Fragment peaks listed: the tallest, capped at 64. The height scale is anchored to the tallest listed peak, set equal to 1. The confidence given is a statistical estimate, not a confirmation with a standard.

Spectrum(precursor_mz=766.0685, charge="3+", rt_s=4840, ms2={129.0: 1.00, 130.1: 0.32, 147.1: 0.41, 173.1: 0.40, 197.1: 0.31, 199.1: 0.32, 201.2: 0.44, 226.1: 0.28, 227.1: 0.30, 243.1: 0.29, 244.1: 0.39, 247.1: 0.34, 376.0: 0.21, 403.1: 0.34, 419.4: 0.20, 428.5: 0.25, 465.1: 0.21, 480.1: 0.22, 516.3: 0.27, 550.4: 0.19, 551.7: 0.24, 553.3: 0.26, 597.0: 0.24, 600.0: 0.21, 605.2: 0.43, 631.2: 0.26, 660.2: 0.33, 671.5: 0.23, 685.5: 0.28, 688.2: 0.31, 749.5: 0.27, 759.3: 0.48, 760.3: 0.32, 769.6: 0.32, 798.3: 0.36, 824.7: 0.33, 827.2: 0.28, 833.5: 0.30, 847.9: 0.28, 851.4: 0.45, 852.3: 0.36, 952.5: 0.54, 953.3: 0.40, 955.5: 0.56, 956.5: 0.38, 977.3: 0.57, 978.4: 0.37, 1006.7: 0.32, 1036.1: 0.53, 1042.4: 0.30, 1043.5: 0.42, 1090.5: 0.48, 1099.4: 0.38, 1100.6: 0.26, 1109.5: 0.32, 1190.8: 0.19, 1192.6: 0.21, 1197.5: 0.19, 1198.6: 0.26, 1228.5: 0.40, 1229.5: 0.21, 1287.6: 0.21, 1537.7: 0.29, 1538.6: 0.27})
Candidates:
1. KDPTGFIPVLEFTGENKFEK	99%
Chemical formula: C107H162N24O32; Calculated mass: 2295.1787 Da; Precursor mass error: +2.2 ppm; Bonds covered: 8 of 19; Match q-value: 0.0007; Observed mass: 2295.184 Da; Order not shown by the fragments: K1-D2, P3-I7, P8-V9, G14-E19
Peak labels: y1-H2O = 129.0, y1 = 147.1, b2-H2O = 226.1, b2-NH3 = 227.1, b2 = 244.1, y9²⁺ = 550.4, y11²⁺ = 671.5, b7 = 759.3, y13²⁺ = 769.6, y7 = 851.4, y8 = 952.5, y8 iso1 = 953.3, b9 = 955.5, b9 iso1 = 956.5, y9 = 1099.4, b11 = 1197.5, y10 = 1228.5, y10 iso1 = 1229.5, y13 = 1537.7, y13 iso1 = 1538.6

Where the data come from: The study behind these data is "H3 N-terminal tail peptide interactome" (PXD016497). Origin (species): Xenopus laevis. Recorded for this sample: material: egg extract; extract: biotinylated H3.3 N-terminal tail peptide pull-down, streptavidin beads. Proteolysis was carried out with trypsin. For these measurements the instrument was Orbitrap Fusion and fragmentation was done by HCD. Fragments were measured at unit resolution, so match them within 0.5 m/z.